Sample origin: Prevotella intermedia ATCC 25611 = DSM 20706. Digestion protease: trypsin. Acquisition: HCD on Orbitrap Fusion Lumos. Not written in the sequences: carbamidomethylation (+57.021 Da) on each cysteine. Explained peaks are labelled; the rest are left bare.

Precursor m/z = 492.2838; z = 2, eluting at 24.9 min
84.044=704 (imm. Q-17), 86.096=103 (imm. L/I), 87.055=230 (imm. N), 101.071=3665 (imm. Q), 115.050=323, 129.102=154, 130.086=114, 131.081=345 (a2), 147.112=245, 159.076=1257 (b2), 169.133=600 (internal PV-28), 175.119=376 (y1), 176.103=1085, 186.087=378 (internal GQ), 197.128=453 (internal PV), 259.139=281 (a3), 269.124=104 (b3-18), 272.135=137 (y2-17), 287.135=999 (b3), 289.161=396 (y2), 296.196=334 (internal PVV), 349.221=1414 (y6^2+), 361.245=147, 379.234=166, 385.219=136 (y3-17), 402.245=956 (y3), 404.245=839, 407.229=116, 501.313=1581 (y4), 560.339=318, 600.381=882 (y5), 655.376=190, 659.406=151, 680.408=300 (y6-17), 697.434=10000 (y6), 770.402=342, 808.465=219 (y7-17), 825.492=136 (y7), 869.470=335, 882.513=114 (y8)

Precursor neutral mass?
Neutral mass = 2 × (m/z − 1.00728) = 982.553 Da.

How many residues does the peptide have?
Its length is 9 residues.

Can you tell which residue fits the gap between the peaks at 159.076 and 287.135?
Here the gap is 128.059, a match for glutamine (Q) with its residue mass of 128.059.

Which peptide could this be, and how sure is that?
TGQPVVINR (99%)